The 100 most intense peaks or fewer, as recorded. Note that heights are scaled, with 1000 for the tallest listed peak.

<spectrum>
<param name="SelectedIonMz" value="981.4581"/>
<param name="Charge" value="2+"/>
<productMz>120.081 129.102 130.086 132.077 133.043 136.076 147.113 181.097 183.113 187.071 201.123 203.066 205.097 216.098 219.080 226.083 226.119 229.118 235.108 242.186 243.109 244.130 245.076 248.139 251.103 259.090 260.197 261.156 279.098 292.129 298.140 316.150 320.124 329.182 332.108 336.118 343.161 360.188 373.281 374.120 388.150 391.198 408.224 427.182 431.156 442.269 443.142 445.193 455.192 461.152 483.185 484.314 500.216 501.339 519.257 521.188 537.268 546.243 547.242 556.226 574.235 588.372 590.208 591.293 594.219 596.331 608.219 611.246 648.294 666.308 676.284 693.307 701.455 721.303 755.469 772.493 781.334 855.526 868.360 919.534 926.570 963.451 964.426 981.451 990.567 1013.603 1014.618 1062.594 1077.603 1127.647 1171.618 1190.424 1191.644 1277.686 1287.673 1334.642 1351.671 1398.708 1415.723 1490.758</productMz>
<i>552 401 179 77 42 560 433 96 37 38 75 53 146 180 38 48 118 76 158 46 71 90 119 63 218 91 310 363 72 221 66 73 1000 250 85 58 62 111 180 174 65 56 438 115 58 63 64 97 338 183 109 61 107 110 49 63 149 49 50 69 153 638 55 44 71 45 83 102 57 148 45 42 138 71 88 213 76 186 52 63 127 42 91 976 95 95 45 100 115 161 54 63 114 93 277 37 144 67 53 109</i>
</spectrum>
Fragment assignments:
320.124 → b3
588.372 → y5
136.076 → imm. Y
120.081 → imm. F
147.113 → y1
129.102 → y1-H2O
455.192 → a4
260.197 → y2
1287.673 → y12-CH4SO
329.182 → int. ISQ
292.129 → a3
251.103 → int. DY-CO
772.493 → y7
855.526 → y8-CH4SO
216.098 → int. SQ
373.281 → y3
130.086 → y1-NH3
1127.647 → y11-CH4SO
205.097 → b2
1351.671 → y12
701.455 → y6
926.570 → y9-CH4SO
1077.603 → y10
1191.644 → y11
501.339 → y4
483.185 → b4
611.246 → b5
990.567 → y9
1013.603 → y10-CH4SO
755.469 → y7-NH3
201.123 → int. IS
279.098 → int. DY
594.219 → b5-NH3
1190.424 → b10
919.534 → y8
442.269 → int. ISQL
484.314 → y4-NH3
336.118 → int. GDY
1415.723 → y13-CH4SO
242.186 → y2-H2O
133.043 → imm. C(cam)
219.080 → int. AM[Oxidation]
183.113 → int. IS-H2O
1334.642 → y12-NH3
Putative peptide: FGDYQC[Carbamidomethyl]NSAM[Oxidation]AISQLLK (confidence 99%)
Elemental formula: C84H132N22O28S2
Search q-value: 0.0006
Neutral mass: 1960.902 Da

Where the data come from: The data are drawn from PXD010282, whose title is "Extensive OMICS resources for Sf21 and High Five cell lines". Species listed for the study: Spodoptera frugiperda and Trichoplusia ni. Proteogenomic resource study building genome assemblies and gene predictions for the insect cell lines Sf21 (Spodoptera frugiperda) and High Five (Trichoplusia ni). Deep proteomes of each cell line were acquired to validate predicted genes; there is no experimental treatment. The protein sample was treated with trypsin for digestion. Note that fragments of known charge are reported as if singly charged.